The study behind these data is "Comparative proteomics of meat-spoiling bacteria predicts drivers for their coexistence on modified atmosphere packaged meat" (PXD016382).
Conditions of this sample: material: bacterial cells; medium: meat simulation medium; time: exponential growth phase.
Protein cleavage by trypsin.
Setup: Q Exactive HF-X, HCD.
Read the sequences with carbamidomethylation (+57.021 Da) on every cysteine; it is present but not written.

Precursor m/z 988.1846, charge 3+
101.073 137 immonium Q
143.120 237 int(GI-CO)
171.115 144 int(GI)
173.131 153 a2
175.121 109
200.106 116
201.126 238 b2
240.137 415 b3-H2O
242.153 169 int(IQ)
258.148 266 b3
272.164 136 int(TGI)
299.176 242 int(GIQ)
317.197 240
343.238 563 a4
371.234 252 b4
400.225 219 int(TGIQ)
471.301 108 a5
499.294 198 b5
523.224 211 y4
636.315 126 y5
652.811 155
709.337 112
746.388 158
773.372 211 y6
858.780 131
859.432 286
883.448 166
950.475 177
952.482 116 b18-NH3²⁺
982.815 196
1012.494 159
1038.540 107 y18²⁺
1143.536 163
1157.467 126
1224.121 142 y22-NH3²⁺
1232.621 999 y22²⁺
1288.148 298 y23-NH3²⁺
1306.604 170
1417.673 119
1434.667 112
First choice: VTGIQPYGAFVSLDKDTQGLVHISECK
ID confidence: 0.90
PTMs: only the fixed ones | Monoisotopic mass: 2961.4906 Da | Mass error: +14.0 ppm | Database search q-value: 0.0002 | Neutral mass: 2961.532 Da | Residues whose order the peaks leave open: V1-T2, P6-A9, F10-V21, S24-K27
Looks chimeric with: DSGTATDKDAVSVGILQYMEHNSLDAAR, charge 3, m/z 988.82; its peaks: y1 175.12, y3 317.20, y7 746.39, y8 883.45, y9 1012.49, y10 1143.54, y11 1306.60, y12 1434.67